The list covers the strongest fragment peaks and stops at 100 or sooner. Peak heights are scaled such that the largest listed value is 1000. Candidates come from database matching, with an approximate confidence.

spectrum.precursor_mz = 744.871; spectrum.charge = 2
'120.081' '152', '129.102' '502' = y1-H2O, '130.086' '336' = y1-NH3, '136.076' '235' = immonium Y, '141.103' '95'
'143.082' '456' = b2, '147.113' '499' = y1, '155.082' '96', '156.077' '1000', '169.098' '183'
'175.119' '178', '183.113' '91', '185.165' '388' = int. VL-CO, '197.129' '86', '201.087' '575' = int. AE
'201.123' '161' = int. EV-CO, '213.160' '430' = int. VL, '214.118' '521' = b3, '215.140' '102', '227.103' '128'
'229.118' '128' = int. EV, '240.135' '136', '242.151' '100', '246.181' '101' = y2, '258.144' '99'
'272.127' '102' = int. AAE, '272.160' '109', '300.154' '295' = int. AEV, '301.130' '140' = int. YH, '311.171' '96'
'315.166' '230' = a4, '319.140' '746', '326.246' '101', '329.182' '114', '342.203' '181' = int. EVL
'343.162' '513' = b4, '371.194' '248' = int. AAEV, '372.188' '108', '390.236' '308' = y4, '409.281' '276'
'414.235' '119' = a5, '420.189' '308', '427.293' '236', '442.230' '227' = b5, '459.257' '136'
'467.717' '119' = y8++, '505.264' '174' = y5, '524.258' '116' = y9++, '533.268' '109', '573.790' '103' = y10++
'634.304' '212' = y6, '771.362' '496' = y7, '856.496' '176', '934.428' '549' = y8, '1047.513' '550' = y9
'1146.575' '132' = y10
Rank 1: AAAEVLYHEDGSVK
Probability: 0.99
Modified residues: none
Theoretical neutral mass: 1487.7256 Da
Intensity explained: 65%
Bond coverage: 11 of 13
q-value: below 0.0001
Source protein: Electron transfer flavoprotein-ubiquinone oxidoreductase, mitochondrial (Etfdh, Q921G7)
Residues: 198-211
Species: Mus musculus
Neutral mass: 1487.727 Da
Cleavage: one end was not made by the enzyme

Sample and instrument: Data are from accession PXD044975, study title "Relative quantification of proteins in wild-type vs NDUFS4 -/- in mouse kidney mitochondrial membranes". The sample analysed here came from Mus musculus. Sample conditions: material: kidney mitochondrial membranes; genotype: wild type; health: healthy; time: age 4-5 weeks. Protease: trypsin. Acquired on Q Exactive HF with HCD.